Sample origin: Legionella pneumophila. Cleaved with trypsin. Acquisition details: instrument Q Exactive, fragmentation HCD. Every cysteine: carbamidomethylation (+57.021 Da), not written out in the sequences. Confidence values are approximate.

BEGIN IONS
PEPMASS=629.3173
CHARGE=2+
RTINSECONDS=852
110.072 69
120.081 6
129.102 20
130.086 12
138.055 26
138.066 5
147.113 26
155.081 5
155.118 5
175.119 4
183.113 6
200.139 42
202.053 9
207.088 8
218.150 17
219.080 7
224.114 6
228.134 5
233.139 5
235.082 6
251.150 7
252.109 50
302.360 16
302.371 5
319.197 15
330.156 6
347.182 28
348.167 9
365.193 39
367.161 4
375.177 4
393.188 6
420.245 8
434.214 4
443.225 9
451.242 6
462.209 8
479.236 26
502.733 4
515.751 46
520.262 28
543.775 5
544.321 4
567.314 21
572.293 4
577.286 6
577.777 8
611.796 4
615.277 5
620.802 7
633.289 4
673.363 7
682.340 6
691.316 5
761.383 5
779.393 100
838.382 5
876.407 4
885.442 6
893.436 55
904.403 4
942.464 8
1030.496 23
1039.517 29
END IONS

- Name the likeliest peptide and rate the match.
  NLHNPDFTTAK
Probability: 99%

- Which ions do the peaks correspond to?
  110.07 Imm-H; 120.08 Imm-F; 129.10 y1-H2O; 130.09 y1-NH3; 147.11 y1; 200.14 a2; 218.15 y2; 224.11 HN-CO internal; 228.13 b2; 251.15 LH internal; 252.11 HN internal; 319.20 y3; 347.18 b3-H2O; 348.17 b3-NH3; 365.19 b3; 420.25 y4; 451.24 a4; 462.21 b4-NH3; 479.24 b4; 515.75 y9^2+; 567.31 y5; 572.29 y10^2+; 620.80 prec-NH3^2+; 633.29 PDFTTA internal; 682.34 y6; 691.32 b6; 761.38 y7-H2O; 779.39 y7; 838.38 b7; 876.41 y8-NH3; 893.44 y8; 1030.50 y9

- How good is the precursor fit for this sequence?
  The error is +4.0 ppm relative to the theoretical m/z of 629.3148.

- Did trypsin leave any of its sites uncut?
  There are none.

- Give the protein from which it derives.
  Flagellar P-ring protein (flgI, Q5ZW64), residues 191 to 201.